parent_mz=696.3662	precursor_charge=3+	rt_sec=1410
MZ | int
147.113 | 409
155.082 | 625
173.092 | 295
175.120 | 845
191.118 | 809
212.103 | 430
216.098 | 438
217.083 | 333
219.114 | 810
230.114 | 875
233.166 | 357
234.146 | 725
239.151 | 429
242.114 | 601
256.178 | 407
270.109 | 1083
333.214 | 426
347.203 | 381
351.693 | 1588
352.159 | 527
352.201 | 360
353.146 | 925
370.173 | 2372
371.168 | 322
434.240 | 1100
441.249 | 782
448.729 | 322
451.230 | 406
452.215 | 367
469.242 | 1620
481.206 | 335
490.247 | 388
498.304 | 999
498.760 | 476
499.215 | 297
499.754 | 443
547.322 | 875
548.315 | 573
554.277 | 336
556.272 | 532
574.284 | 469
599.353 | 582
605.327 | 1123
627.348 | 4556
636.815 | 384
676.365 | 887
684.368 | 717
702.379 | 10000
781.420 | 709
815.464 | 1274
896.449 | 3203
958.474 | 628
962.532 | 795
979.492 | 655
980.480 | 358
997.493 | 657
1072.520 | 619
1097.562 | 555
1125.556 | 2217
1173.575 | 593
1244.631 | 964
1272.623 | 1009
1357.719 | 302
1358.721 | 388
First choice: VRIEEPGDTQFLPGSQVSK
Estimated confidence: 99%
Also possible: none
Modifications: none | Formula: C91H147N25O31 | Error: +3.5 ppm | Intensity explained: 75% | Protein: DNA-directed RNA polymerase subunit beta' (rpoC, A0A0K2G9J9) | Protein's organism: Nitrospira moscoviensis | Measured neutral mass: 2086.077 Da
Peaks accounted for: y7 at 702.379, b5 at 627.348, b8 at 896.449, internal PGSQ at 370.173, b10 at 1125.556, internal PGSQV at 469.242, y7 2+ at 351.693, y8 at 815.464, y6 at 605.327, internal PGD at 270.109, b11 at 1272.623, b4 at 498.304, a11 at 1244.631, internal TQ at 230.114, y9 at 962.532, y2 at 234.146, y7-H2O at 684.368, b7 at 781.420, b9 at 997.493, b9-H2O at 979.492, internal PG at 155.082, internal PGS at 242.114, a5 at 599.353, a10 at 1097.562, internal PGSQVS at 556.272, internal SQ at 216.098, internal TQ-H2O at 212.103, b2-NH3 at 239.151, y3 at 333.214, y1 at 147.113, b2 at 256.178, b9-H2O 2+ at 490.247, b11 2+ at 636.815, b10-H2O 2+ at 554.277, internal DT at 217.083, b8 2+ at 448.729, internal PGDTQ at 499.215

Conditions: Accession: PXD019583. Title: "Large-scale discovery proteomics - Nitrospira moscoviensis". Taxonomy: Nitrospira moscoviensis. Conditions of this sample: strain: M-1; genome: NZ_CP011801.1; material: cells; medium: NOB mineral salts medium with nitrite; setting: membrane bioreactor, steady state; extract: membrane protein fraction (DDM solubilised). Proteolysis: trypsin. The instrument in this experiment was Q Exactive.